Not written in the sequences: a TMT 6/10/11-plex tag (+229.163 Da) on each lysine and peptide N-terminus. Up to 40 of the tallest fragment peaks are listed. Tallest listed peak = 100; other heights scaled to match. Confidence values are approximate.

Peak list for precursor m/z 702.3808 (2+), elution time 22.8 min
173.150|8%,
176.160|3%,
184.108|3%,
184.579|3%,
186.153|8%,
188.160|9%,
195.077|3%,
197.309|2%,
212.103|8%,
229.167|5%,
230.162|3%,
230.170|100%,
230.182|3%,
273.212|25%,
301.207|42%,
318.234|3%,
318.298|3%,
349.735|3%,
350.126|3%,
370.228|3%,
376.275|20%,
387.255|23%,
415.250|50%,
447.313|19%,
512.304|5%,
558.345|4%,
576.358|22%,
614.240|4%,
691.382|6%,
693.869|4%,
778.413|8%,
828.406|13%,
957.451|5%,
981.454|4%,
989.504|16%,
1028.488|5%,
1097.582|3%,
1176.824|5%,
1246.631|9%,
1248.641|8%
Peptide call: ANPNSDEAK
Estimated probability: 99%
Intensity explained: 81%
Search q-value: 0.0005
Protein match: Lipocalin/cytosolic fatty-acid binding domain-containing protein (KIW84_040232, A0A9D4X6Z1)
Position in protein: 76-84
Protein's organism: Pisum sativum
Precursor neutral mass: 1402.747 Da
Order not shown by the fragments: none
Peak identities: 184.108 = internal NP-CO; 212.103 = internal NP; 230.170 = intact tag; 273.212 = a1; 301.207 = b1; 376.275 = y1; 387.255 = a2; 415.250 = b2; 447.313 = y2; 512.304 = b3; 558.345 = y3-H2O; 576.358 = y3; 614.240 = internal PNSDEA; 691.382 = y4; 693.869 = parent-NH3(2+); 778.413 = y5; 828.406 = b6; 957.451 = b7; 989.504 = y7; 1028.488 = b8

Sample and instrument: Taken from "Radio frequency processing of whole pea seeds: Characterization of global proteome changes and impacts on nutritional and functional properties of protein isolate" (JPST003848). The specimen is from Lathyrus oleraceus subsp. oleraceus. Sample details: material: seed protein isolate. The protease here was trypsin. Instrument: Q Exactive, HCD.